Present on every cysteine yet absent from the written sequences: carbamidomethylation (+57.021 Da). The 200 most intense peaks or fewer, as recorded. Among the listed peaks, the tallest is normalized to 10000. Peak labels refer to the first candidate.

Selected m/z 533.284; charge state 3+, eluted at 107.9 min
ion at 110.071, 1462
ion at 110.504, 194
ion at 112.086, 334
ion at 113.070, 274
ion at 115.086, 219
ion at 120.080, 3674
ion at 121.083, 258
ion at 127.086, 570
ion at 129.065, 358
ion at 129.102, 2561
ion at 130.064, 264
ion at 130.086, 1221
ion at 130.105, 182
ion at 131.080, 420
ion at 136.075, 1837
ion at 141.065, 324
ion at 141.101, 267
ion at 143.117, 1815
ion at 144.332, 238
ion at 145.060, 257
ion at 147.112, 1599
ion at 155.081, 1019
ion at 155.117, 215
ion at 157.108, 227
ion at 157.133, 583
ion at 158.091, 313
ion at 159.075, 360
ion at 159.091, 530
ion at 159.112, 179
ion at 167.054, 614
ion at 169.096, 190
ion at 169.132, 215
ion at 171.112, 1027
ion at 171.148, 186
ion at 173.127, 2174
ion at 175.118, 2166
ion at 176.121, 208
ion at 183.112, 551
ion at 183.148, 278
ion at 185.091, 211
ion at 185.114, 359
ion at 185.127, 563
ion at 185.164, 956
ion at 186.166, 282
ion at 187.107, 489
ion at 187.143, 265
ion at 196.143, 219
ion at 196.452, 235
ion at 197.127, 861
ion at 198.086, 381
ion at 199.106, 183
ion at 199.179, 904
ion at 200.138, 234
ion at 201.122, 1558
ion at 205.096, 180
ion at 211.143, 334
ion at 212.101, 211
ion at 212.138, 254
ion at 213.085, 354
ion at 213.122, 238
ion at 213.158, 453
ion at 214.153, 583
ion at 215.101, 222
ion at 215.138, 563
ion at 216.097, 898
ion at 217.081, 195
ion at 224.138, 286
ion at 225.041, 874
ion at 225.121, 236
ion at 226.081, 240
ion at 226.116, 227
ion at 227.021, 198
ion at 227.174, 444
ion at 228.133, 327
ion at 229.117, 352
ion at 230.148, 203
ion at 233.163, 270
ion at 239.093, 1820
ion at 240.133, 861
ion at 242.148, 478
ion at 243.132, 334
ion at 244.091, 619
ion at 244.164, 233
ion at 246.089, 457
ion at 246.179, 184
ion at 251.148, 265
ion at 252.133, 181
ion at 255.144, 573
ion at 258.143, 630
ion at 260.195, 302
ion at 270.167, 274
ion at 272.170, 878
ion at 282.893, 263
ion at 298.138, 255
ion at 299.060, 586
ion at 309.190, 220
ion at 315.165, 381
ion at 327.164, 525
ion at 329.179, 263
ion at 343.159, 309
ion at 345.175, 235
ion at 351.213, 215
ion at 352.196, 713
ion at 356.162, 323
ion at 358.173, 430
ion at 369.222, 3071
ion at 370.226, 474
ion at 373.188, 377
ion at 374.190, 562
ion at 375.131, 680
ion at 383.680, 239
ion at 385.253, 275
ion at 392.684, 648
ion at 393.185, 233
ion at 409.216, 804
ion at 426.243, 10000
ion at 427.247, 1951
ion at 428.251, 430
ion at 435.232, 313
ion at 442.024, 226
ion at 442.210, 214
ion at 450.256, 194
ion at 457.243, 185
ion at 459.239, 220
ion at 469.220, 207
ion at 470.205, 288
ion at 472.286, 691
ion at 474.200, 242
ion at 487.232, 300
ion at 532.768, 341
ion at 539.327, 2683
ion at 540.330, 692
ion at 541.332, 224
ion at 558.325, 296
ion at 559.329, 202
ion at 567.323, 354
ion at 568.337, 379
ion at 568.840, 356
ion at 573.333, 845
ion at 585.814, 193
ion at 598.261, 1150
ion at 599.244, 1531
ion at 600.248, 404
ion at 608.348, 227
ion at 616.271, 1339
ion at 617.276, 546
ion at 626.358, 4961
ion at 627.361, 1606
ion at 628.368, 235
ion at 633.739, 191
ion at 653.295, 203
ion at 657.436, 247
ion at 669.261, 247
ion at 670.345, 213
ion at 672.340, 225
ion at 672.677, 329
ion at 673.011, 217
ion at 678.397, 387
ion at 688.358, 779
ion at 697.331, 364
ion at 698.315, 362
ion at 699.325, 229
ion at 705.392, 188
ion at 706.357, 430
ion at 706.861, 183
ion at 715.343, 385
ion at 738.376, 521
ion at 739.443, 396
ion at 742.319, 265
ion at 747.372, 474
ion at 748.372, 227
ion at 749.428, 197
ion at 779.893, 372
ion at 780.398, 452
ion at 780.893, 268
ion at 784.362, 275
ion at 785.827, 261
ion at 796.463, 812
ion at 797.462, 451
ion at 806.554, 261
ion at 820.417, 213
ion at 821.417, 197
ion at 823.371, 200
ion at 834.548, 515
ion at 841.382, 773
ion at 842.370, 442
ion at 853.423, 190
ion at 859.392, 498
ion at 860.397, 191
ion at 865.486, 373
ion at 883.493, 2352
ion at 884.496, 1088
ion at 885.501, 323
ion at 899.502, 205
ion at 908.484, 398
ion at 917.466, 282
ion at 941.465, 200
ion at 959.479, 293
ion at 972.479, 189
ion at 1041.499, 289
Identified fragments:
y1	175.12
y2	272.17
y3	369.22
y3++	185.11
y4	426.24
y5	539.33
y5++	270.17
y6	626.36
y7	739.44
y8	796.46
y9	883.49
b2	242.15
b3	373.19
b4	487.23
b5	616.27
b6	715.34
b8	859.39
b9	972.48
y1-H2O	157.11
y1-NH3	158.09
y2-NH3	255.14
y3-H2O	351.21
y3-NH3	352.20
y4-NH3	409.22
y6-H2O	608.35
y9-H2O	865.49
b2-H2O	224.14
b2-NH3	225.12
b3-NH3	356.16
b4-H2O	469.22
b4-NH3	470.21
b5-H2O	598.26
b5-NH3	599.24
b6-H2O	697.33
b6-NH3	698.32
b7-H2O	784.36
b8-H2O	841.38
b8-NH3	842.37
b10-H2O	1041.50
a2	214.15
a4	459.24
GP-CO internal	127.09
GL-CO internal	143.12
SG internal	145.06
GP internal	155.08
VS-CO internal	159.11
VS-H2O internal	169.10
GL internal	171.11
LS-CO internal	173.13
LS-H2O internal	183.11
VS internal	187.11
LS internal	201.12
NE-CO internal	216.10
NE-H2O internal	226.08
EV internal	229.12
SGL-H2O internal	240.13
NE internal	244.09
MN internal	246.09
GPP internal	252.13
SGL internal	258.14
NEV internal	343.16
SGLS internal	345.18
MNE internal	375.13
MNEV internal	474.20
Imm-R-NH3	112.09
y1 iso1	176.12
y3 iso1	370.23
y4 iso1	427.25
y4 iso2	428.25
y5 iso1	540.33
y5 iso2	541.33
b5-NH3 iso1	600.25
b5 iso1	617.28
y6 iso1	627.36
y6 iso2	628.37
b6-NH3 iso1	699.33
y8 iso1	797.46
b8 iso1	860.40
y9 iso1	884.50
y9 iso2	885.50
Best match: QLMNEVSGLSLGPPR (99%)
Molecular formula: C68H116N20O22S; Monoisotopic mass: 1596.8294 Da; Bonds covered: 13 of 14; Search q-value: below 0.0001; Species: Sparus aurata; Residues whose order the peaks leave open: Q1-L2

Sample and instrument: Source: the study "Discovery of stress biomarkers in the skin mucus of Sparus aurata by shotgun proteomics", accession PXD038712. Species sampled: Sparus aurata. Experimental condition: material: skin mucus; treatment: repeated net-handling. Digested with trypsin. Acquisition was done on Q Exactive.